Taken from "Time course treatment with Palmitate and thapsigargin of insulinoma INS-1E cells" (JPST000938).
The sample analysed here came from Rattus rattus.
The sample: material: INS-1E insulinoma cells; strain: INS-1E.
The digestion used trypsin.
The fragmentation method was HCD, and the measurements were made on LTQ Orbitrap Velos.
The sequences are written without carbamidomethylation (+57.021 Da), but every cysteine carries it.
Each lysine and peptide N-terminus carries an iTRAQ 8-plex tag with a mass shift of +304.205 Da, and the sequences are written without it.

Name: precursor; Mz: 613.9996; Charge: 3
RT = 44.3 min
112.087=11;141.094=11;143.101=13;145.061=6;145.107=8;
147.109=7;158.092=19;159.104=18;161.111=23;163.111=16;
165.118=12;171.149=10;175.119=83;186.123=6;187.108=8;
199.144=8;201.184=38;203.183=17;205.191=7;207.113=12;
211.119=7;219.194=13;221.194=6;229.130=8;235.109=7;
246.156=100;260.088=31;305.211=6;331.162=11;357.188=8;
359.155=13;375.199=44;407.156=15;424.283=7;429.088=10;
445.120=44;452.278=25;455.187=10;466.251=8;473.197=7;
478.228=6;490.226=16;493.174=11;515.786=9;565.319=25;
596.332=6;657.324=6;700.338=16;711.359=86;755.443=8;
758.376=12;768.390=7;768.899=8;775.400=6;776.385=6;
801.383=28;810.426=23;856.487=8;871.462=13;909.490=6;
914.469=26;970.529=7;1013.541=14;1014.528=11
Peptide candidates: {"FSGDVVLTARDEAR": "secure"}
Monoisotopic mass: 1838.9793 Da
Error: -1.3 ppm
Intensity explained: 61%
Cleavages seen: 9 of 13
From protein: Carbonyl reductase [NADPH] 3 (Cbr3, B2GV72)
Location: 29-42
Peak assignments: 112.087 R-NH3 immonium | 145.061 internal SG | 158.092 y1-NH3+ | 171.149 internal VV-CO | 175.119 y1+ | 199.144 internal VV | 229.130 y2-NH3+ | 246.156 y2+ | 260.088 internal SGD | 305.211 tag ion | 357.188 y3-H2O+ | 359.155 internal SGDV | 375.199 y3+ | 424.283 a1+ | 452.278 b1+ | 466.251 y8++ | 473.197 y4-NH3+ | 490.226 y4+ | 515.786 y9++ | 565.319 y10++ | 596.332 b3+ | 700.338 y6-NH3+ | 711.359 b4+ | 801.383 y7-NH3+ | 810.426 b5+ | 909.490 b6+ | 914.469 y8-NH3+ | 1013.541 y9-NH3+ | 1014.528 y9-NH3+ 13C